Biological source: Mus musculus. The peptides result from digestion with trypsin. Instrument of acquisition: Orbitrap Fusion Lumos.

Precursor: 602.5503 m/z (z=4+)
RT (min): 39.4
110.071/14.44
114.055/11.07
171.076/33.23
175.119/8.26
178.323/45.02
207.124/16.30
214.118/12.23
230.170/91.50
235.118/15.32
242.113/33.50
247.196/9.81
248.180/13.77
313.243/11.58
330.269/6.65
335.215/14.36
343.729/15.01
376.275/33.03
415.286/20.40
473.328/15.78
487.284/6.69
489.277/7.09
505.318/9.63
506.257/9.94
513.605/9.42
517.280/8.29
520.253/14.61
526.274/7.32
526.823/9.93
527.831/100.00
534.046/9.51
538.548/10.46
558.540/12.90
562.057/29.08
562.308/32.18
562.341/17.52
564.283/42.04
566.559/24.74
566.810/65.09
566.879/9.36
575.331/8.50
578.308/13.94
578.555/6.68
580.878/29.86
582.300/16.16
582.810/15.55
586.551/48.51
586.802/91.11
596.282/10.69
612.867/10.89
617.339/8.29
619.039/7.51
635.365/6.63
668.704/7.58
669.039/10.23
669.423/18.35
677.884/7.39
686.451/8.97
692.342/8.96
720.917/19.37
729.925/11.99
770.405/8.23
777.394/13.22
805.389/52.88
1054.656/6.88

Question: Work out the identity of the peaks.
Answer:
- y1+ +R, 175.119
- y4+ +PGK(tmt), 686.451
- y4++, 343.729
- y8+, 1054.656
- y8++, 527.831
- b1+ +(ac)-A, 114.055
- b2+ +G, 171.076
- b3+ +A, 242.113
- b6+ +C(mmts)GK(tmt), 805.389
- b8++ +PH, 520.253
- y4-NH3+, 669.423
- y4-NH3++, 335.215
- y9-H3PO4++, 562.341
- a3+, 214.118
- a6+, 777.394
- parent-CH4SO++++, 586.551
- C(mmts)GK(tmt) internal, 564.283
- Imm-H, 110.071
- whole tag, 230.170
- parent-CH4SO++++ 13C, 586.802

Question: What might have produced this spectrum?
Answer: (ac)-AGAC(mmts)GK(tmt)PHM(ox)S(ph)PASLPGK(tmt)R
How sure: secure, 99%

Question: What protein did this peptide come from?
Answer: Ribosome biogenesis protein BOP1 (Bop1, P97452), residues 2 to 19.

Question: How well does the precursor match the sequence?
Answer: m/z calculated: 602.5517. Resulting error: -2.3 ppm.